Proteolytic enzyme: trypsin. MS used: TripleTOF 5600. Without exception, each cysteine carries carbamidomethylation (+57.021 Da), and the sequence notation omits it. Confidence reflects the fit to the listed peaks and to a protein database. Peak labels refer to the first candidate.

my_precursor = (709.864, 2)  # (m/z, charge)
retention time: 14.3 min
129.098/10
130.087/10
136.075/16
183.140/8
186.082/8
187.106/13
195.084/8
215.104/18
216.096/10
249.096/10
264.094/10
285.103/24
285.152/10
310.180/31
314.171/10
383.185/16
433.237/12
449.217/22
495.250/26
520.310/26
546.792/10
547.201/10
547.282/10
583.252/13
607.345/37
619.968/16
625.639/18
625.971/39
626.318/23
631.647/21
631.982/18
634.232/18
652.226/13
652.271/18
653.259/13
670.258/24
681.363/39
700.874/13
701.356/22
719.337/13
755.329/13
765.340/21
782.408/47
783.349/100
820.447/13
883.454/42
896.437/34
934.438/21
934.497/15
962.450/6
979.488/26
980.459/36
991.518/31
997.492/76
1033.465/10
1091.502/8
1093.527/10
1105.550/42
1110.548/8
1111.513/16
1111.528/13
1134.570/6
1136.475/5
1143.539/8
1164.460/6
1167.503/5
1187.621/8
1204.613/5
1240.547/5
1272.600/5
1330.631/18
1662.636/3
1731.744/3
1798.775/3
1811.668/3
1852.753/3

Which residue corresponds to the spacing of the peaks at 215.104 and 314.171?
They sit 99.067 apart, and that matches valine (V) (residue mass 99.068).

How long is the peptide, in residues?
It contains 13 residues.

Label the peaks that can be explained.
y2 +YK at 310.180, y4 +PL at 520.310, y5 +S at 607.345, y7 +NV at 820.447, y8 +N at 934.497, y9 +G at 991.518, y10 +N at 1105.550, y11 +V at 1204.613, b2 +VD at 215.104, b3 +V at 314.171, b12 at 1272.600, y1-NH3 at 130.087, y11-NH3 at 1187.621, a2 at 187.106, parent-H2O^2 at 700.874, parent-NH3^2 at 701.356, Imm-Y at 136.075

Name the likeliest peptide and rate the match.
VDVNGNNVSPLYK, probability 0.99

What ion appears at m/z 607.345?
It is y5 at m/z 607.345: the last 5 residues (SPLYK), charge 1+.

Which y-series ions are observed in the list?
y2, y4, y5, y7, y8, y9, y10 and y11.

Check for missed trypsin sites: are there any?
Zero.

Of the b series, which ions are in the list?
b2, b3 and b12.